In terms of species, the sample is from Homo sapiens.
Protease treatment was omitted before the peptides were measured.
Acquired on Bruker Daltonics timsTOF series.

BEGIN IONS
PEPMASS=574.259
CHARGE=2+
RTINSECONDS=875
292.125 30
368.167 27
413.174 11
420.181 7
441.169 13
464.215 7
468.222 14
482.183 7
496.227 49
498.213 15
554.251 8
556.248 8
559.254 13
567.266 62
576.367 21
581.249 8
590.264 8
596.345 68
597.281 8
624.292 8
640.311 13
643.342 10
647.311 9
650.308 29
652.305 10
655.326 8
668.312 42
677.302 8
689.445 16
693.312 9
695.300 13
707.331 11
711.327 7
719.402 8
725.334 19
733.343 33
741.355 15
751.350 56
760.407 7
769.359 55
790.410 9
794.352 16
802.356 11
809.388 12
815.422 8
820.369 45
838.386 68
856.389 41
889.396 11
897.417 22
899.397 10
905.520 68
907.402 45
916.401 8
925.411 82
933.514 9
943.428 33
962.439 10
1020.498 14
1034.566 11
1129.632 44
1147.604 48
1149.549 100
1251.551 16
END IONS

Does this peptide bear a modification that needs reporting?
Modifications to report: none.

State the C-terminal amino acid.
Tryptophan, symbol W.

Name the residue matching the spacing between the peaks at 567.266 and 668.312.
It works out to 101.046, which fits threonine (T) (residue mass 101.048).

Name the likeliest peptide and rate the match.
1) MVHQATTSSW (99%)

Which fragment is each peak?
292.125: y2
368.167: b3
420.181: b8-NH3²⁺
496.227: b4
567.266: b5
581.249: y5
640.311: a6
650.308: b6-H2O
668.312: b6
741.355: a7
751.350: b7-H2O
769.359: b7
838.386: b8-H2O
856.389: b8
899.397: y8-H2O
925.411: b9-H2O
943.428: b9